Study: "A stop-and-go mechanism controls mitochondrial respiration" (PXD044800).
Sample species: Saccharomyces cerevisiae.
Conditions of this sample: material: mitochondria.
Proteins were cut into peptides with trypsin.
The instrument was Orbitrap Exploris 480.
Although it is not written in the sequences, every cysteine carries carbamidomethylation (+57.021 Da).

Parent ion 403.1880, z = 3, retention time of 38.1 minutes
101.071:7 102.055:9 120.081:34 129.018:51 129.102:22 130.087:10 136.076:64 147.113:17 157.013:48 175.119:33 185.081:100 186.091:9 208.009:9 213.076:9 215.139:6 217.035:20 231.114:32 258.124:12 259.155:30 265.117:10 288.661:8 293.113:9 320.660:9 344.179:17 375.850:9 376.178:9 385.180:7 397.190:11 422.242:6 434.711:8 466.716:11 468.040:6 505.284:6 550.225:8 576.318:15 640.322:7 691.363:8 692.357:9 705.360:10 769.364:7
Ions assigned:
m/z 101.071: a1
m/z 102.055: Imm-E
m/z 120.081: Imm-F
m/z 129.102: y1-H2O
m/z 130.087: y1-NH3
m/z 136.076: Imm-Y
m/z 147.113: y1
m/z 258.124: b2-H2O
m/z 288.661: y5-CH4SO²⁺
m/z 320.660: y5²⁺
m/z 376.178: y6-H2O²⁺
m/z 385.180: y6²⁺
m/z 397.190: precursor-H2O³⁺
m/z 422.242: y3
m/z 466.716: y7²⁺
m/z 505.284: y4-CH4SO
m/z 550.225: b4-H2O
m/z 576.318: y5-CH4SO
m/z 640.322: y5
m/z 705.360: y6-CH4SO
m/z 769.364: y6
Peptide candidates:
* QFYEAM(ox)M(ox)KK (very high, 99%)
Formula: C53H82N12O16S2
Theoretical neutral mass: 1206.5413 Da
Precursor error: +0.7 ppm
Cleavages seen: 5 of 8
Taxon: Saccharomyces cerevisiae
Precursor neutral mass: 1206.542 Da